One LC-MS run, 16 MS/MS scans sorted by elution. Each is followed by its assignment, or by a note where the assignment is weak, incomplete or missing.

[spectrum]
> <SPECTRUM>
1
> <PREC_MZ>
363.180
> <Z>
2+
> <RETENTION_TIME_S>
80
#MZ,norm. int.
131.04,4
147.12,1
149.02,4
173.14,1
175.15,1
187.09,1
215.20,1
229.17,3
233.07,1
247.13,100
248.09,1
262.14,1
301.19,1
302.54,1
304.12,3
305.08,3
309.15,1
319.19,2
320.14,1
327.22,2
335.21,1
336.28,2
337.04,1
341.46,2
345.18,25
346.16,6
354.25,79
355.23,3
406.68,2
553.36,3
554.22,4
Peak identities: none made
ID: not identified

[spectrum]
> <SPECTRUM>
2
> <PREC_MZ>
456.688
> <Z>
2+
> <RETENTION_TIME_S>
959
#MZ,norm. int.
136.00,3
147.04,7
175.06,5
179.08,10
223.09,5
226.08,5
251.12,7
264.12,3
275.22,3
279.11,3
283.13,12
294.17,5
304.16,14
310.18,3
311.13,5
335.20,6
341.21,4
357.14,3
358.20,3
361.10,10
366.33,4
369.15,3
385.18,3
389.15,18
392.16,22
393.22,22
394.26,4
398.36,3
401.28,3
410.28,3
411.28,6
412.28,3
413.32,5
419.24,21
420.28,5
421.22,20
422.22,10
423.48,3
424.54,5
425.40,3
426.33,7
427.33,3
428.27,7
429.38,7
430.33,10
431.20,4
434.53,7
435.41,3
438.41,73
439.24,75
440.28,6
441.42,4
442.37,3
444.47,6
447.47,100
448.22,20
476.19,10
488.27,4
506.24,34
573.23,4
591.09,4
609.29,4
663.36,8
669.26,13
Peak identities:
136.00,imm Y
175.06,y(1)+
226.08,b(2)-H2O+
304.16,y(2)+
389.15,b(3)-H2O+
392.16,y(6)++
419.24,y(3)+
420.28,y(3)+ 13C
447.47,prec-H2O++
476.19,b(4)-H2O+
488.27,y(4)-H2O+
506.24,y(4)+
609.29,b(5)+
669.26,y(5)+
ID: ENYSDER
Estimated probability: 0.95
Species: Clostridioides difficile

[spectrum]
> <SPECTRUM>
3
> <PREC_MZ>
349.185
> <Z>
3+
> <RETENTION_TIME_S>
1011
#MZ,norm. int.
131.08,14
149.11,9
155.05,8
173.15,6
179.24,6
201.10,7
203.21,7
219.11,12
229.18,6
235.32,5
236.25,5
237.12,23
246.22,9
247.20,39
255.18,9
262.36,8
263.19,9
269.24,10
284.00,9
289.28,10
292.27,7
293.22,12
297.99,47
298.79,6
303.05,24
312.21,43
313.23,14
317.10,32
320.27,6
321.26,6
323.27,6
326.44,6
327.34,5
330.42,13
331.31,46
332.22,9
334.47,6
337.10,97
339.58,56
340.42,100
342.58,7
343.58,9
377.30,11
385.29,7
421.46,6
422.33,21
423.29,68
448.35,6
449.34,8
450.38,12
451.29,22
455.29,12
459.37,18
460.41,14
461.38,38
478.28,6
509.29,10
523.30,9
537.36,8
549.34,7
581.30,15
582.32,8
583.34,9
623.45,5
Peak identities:
292.27,b(2)+
377.30,y(3)+
450.38,b(7)++ or y(7)-H2O++
459.37,y(7)++
ID: KYETFVMK
Estimated probability: 0.45

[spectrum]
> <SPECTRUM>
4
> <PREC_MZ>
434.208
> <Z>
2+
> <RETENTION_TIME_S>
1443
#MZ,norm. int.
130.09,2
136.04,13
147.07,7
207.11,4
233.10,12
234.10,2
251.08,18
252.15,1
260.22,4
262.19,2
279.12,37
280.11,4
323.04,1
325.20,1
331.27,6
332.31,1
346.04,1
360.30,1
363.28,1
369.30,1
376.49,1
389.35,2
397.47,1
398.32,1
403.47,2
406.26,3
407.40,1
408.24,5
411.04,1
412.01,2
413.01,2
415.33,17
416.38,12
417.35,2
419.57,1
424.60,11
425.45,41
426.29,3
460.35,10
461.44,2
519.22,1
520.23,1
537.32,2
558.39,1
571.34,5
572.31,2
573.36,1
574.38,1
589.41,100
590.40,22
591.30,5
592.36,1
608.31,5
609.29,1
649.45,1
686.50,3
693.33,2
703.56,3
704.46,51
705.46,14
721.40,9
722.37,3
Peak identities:
130.09,y(1)-NH3+
147.07,y(1)+
251.08,a(2)+
260.22,y(2)+
279.12,b(2)+
331.27,y(3)+
408.24,b(3)+
425.45,prec-H2O++
460.35,y(4)+
461.44,y(4)+ 13C
537.32,b(4)+
571.34,y(5)-H2O+
589.41,y(5)+
590.40,y(5)+ 13C
608.31,b(5)+
609.29,b(5)+ 13C
686.50,y(6)-H2O+
704.46,y(6)+
705.46,y(6)+ 13C
721.40,b(6)+
722.37,b(6)+ 13C
ID: YDEEAIK
Estimated probability: 0.95
Species: Clostridioides difficile

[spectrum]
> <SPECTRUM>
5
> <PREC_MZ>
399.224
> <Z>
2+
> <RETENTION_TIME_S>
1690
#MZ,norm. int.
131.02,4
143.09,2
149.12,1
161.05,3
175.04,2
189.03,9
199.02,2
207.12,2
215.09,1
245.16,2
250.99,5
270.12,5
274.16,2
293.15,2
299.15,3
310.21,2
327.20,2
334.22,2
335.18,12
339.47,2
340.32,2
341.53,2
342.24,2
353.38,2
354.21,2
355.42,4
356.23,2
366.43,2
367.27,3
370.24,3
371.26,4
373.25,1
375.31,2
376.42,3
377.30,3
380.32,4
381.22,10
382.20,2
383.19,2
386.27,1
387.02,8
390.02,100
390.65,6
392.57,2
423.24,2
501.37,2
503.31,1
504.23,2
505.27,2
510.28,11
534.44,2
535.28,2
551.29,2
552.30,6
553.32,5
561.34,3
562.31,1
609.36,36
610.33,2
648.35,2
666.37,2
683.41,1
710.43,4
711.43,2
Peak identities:
161.05,a(2)+
189.03,b(2)+
270.12,b(3)-H2O+
293.15,y(2)-NH3+
375.31,b(4)+
390.02,prec-H2O++
423.24,y(3)+
510.28,y(4)+
609.36,y(5)+
610.33,y(5)+ 13C
710.43,y(6)+
711.43,y(6)+ 13C
ID: STVSLYK
Estimated probability: 0.70

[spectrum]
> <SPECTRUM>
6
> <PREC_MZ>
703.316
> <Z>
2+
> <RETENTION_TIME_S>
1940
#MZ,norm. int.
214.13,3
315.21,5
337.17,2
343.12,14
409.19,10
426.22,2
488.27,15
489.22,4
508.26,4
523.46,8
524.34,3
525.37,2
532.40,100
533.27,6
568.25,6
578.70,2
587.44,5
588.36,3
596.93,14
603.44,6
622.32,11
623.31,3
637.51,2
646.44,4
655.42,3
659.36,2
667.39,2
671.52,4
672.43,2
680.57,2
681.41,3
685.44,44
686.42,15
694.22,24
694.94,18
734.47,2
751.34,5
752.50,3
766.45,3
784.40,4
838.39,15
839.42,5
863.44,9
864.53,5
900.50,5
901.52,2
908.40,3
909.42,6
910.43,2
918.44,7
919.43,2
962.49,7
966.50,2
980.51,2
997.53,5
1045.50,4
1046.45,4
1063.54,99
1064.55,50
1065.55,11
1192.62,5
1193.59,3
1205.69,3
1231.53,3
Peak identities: none made
ID: no confident match

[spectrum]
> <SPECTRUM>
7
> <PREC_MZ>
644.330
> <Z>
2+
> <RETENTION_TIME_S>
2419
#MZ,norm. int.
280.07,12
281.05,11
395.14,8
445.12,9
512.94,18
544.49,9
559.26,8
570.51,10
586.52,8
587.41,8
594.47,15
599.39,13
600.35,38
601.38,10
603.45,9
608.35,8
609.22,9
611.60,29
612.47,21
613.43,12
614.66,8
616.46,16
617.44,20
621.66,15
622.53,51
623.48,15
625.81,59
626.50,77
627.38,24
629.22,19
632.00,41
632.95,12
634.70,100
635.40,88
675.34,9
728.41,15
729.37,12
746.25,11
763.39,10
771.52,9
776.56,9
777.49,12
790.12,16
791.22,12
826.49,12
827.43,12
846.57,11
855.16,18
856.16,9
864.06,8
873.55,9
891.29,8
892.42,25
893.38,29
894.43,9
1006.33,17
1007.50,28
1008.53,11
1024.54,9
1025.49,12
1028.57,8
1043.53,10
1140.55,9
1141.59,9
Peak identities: none made
ID: not identified

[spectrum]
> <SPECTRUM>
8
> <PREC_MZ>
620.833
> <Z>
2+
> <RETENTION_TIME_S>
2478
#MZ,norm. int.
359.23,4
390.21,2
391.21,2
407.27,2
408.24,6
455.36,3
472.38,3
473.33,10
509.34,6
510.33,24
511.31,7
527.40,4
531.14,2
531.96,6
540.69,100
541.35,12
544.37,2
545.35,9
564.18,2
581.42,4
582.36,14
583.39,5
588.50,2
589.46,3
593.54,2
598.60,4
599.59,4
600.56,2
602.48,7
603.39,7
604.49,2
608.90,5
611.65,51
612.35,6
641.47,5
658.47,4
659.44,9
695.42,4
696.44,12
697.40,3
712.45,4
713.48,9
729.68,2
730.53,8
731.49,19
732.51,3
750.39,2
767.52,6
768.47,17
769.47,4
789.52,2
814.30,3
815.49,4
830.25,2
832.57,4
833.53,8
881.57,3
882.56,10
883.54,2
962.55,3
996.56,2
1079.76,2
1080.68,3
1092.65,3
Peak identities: none made
ID: not identified

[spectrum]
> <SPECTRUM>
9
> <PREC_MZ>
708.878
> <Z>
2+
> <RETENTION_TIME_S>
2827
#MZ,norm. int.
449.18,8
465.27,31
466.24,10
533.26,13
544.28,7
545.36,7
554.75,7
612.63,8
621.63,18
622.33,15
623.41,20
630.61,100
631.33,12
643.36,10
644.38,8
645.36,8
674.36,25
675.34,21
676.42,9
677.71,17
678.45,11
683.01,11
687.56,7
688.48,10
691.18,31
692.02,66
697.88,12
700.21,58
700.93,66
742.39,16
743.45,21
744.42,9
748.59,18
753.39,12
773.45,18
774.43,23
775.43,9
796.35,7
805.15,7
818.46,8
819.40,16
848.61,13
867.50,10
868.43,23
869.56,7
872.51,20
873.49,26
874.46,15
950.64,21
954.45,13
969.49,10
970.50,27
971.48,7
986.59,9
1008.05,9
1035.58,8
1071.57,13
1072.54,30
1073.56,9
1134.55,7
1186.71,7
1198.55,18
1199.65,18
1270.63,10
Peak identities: none made
ID: no peptide assigned

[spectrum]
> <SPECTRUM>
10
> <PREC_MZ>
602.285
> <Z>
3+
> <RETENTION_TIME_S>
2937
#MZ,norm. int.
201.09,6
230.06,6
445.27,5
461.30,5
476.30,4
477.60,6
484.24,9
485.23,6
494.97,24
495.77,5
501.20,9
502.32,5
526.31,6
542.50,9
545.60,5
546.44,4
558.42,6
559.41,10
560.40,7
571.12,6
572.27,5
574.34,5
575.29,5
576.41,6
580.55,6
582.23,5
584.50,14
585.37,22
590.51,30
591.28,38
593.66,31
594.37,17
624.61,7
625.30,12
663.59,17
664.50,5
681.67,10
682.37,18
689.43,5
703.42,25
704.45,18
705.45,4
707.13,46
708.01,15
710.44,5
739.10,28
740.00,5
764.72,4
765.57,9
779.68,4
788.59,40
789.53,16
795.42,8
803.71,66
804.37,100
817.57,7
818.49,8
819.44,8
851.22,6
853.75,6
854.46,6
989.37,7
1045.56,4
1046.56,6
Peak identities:
230.06,b(2)+
461.30,y(4)+
542.50,y(9)++
574.34,y(5)+
591.28,b(5)-H2O+
663.59,y(11)++
703.42,y(6)+
707.13,y(12)++
788.59,y(13)++
851.22,b(7)+
ID: DNYSELENHEIASKR
Estimated probability: 0.95
Species: Clostridioides difficile

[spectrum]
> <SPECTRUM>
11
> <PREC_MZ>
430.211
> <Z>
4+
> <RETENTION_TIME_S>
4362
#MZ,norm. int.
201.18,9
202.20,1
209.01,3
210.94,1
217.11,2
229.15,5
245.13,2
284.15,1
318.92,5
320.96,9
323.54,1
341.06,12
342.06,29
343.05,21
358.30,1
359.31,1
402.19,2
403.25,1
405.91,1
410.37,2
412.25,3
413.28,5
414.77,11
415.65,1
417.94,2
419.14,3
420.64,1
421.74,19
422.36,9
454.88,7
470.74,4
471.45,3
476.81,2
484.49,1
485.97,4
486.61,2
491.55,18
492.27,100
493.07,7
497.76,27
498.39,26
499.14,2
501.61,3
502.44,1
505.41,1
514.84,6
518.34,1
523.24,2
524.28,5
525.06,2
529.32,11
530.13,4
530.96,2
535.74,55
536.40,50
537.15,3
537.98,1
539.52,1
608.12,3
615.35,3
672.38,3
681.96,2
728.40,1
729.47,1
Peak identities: none made
ID: no peptide assigned

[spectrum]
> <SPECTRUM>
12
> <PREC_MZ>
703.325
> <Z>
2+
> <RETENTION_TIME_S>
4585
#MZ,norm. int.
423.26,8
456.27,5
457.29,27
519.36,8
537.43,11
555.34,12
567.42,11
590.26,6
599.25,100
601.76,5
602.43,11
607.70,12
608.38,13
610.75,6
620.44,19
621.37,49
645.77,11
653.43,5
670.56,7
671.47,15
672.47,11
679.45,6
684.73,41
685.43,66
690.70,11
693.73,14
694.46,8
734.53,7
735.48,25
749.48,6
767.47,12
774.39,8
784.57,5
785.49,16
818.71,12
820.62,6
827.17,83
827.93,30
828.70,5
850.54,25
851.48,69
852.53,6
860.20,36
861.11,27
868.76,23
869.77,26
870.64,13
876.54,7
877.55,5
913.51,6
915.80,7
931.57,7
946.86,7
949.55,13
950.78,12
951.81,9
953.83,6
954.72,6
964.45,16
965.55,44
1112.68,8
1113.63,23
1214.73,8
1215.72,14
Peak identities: none made
ID: no reliable match

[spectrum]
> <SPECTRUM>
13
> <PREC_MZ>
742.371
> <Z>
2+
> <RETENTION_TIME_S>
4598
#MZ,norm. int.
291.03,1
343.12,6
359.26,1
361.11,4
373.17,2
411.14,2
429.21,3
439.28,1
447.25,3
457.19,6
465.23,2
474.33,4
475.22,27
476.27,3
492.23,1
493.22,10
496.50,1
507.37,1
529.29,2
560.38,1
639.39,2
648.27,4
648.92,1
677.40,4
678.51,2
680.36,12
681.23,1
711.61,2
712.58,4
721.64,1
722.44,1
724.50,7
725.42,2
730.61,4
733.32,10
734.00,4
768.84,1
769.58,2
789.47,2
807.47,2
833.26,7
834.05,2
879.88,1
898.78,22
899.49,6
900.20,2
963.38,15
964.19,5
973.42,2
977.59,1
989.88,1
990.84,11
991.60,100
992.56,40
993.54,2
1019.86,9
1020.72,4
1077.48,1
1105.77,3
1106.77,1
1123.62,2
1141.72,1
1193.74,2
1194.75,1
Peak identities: none made
ID: unknown

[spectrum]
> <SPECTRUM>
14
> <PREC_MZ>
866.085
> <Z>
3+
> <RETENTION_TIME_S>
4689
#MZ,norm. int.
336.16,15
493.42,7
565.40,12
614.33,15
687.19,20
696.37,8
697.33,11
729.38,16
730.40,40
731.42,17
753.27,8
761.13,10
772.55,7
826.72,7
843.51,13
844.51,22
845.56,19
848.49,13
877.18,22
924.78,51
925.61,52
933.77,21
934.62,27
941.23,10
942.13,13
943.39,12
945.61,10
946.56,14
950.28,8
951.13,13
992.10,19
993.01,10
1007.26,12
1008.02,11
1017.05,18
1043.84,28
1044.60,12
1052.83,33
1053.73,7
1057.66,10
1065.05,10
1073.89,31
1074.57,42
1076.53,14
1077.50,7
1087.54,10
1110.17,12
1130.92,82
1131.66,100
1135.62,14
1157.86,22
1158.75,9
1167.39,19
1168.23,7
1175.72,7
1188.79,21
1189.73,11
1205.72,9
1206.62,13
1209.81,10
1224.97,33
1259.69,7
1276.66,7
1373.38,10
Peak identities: none made
ID: no confident match

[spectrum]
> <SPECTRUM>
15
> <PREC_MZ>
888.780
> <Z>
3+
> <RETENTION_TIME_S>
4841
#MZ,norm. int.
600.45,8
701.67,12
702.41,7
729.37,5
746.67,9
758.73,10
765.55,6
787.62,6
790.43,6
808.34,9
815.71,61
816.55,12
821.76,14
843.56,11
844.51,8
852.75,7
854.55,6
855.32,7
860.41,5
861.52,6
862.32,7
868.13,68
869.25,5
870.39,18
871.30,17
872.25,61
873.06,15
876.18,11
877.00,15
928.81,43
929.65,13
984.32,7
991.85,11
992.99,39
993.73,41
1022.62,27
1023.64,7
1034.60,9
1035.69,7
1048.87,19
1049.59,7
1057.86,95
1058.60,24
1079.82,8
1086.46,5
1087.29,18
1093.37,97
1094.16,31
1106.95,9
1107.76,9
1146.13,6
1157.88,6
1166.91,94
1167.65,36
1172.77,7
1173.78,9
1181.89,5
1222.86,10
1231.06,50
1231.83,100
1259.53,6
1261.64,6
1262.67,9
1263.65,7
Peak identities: none made
ID: unidentified

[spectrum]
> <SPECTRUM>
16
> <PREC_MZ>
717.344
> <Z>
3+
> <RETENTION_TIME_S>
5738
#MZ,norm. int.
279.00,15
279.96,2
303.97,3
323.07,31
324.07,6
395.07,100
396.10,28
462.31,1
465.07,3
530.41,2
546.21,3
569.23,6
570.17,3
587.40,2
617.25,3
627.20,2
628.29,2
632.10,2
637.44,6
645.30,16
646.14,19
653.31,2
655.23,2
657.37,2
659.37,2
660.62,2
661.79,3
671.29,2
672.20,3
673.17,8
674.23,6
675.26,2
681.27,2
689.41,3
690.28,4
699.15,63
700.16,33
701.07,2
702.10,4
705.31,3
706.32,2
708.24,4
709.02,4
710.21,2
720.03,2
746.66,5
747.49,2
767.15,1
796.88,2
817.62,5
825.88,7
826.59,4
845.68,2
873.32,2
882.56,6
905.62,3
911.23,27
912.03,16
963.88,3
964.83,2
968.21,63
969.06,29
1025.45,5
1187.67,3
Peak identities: none made
ID: unidentified

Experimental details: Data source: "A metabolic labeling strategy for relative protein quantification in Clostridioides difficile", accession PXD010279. The sample material stems from Clostridioides difficile 630. Sample details: strain: 630Δerm; material: cells; extract: cytosolic protein fraction; medium: brain heart infusion (BHI) complex medium; time: late exponential phase; internal standard: 15N-labelled cells grown on 15N-CDCM. Enzyme used for proteolysis: trypsin. Mass spectrometer: LTQ Orbitrap Velos. Fragmentation method: CID. Low-resolution MS/MS; allow 0.5 m/z on fragment masses.